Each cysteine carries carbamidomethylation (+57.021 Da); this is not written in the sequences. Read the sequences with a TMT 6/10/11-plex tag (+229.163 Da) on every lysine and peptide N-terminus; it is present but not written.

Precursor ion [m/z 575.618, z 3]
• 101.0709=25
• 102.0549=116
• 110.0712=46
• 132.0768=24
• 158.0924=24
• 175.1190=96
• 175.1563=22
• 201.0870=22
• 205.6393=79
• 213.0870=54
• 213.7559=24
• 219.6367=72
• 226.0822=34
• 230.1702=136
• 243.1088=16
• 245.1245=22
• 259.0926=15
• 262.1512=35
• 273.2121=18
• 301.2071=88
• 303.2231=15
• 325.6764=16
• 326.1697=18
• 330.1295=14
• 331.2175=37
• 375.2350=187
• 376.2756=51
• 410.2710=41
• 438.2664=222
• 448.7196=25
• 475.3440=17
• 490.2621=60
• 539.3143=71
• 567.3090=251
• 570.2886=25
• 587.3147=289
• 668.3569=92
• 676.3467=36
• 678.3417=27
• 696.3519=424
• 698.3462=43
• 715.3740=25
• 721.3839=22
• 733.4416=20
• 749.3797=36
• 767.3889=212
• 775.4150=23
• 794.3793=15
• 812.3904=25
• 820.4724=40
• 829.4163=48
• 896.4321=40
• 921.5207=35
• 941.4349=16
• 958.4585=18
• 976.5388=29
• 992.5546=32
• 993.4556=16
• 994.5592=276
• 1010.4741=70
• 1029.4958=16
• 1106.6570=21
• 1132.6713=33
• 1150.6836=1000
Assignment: AHEEAENQPDLSR
ID confidence: 0.99
Formula: C68[13C]4H114N21[15N]O27 | Calculated mass: 1723.8328 Da | Protein: Protein DOP1B (DOP1B, Q9Y3R5) | Precursor neutral mass: 1723.832 Da
Peak assignments: {"101.07": "Q immonium", "102.05": "E immonium", "110.07": "H immonium", "158.09": "y1-NH3", "175.12": "y1", "201.09": "internal EA", "213.09": "internal PD", "219.64": "b2++", "230.17": "cleaved tag", "243.11": "internal NQ", "245.12": "y2-NH3", "259.09": "internal EE", "262.15": "y2", "273.21": "a1", "301.21": "b1", "326.17": "internal PDL", "330.13": "internal EEA", "375.24": "y3", "410.27": "a2", "438.27": "b2", "448.72": "b6++", "490.26": "y4", "539.31": "a3", "567.31": "b3", "570.29": "y5-NH3", "587.31": "y5", "668.36": "a4", "678.34": "b4-H2O", "696.35": "b4", "698.35": "y6-NH3", "715.37": "y6", "749.38": "b5-H2O", "767.39": "b5", "812.39": "y7-NH3", "829.42": "y7", "896.43": "b6", "941.43": "y8-NH3", "958.46": "y8", "993.46": "b7-NH3", "1010.47": "b7", "1029.50": "y9"}

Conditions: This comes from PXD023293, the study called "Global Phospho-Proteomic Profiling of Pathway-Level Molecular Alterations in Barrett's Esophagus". Source organism: Homo sapiens. Experimental condition: material: esophageal biopsy; multiplexed: Barrett's esophagus, paired adjacent normal and non-Barrett's control biopsies. Digestion protease: trypsin. Instrument used: Q Exactive HF-X. Fragment peaks have been charge-reduced to 1+ wherever their charge could be determined.